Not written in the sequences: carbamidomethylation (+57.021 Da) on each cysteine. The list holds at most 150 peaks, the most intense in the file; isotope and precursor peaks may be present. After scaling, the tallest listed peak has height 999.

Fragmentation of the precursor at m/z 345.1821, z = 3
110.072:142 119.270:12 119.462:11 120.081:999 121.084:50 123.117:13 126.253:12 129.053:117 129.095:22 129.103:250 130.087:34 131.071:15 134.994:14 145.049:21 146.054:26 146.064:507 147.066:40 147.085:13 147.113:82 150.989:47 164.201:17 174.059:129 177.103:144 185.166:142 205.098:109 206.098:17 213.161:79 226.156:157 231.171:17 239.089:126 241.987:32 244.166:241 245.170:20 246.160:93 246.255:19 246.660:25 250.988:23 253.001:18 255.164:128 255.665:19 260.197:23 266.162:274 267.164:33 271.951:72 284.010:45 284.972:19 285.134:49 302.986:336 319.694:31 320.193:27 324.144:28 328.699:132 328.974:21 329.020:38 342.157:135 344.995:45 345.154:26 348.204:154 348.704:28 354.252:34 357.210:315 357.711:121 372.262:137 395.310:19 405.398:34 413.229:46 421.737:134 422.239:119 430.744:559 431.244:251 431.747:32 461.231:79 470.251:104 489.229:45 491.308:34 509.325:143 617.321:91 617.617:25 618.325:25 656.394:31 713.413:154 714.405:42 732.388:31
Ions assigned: 147.113 [y1 +K], 244.166 [y2 +P], 372.262 [y3 +K], 509.325 [y4 +H], 255.164 [y4 2+], 656.394 [y5 +F], 328.699 [y5 2+], 713.413 [y6 +G], 357.210 [y6 2+], 430.744 [y7 2+ +F], 174.059 [b1 +[+42.0106]-M], 129.103 [y1-H2O], 130.087 [y1-NH3], 226.156 [y2-H2O], 354.252 [y3-H2O], 491.308 [y4-H2O], 146.064 [a1], 177.103 [int(FG-CO)], 205.098 [int(FG)], 266.162 [int(HK)], 285.134 [int(FH)], 342.157 [int(GFH)], 413.229 [int(FHK)], 470.251 [int(GFHK)], 489.229 [int(FGFH)], 110.072 [imm. H], 120.081 [imm. F], 121.084 [imm. F 13C], 147.066 [a1 13C], 245.170 [y2 13C], 255.665 [y4 2+ 13C], 267.164 [int(HK) 13C], 357.711 [y6 2+ 13C], 431.244 [y7 2+ 13C], 431.747 [y7 2+ 13C2]
Top candidate: [+42.0106]-MFGFHKPK
P(correct): 99%
Also possible: none in contention
PTMs: acetylation on the N-terminus | Elemental formula: C50H72N12O10S | Calculated mass: 1032.5215 Da | Protein match: SIN3-HDAC complex-associated factor (SINHCAF, Q9NP50) | Residues: 1-8 | Protein's organism: Homo sapiens | Residues the ladder does not order: none

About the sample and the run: The biological material was derived from Homo sapiens. Protease: trypsin. Fragmentation method: HCD.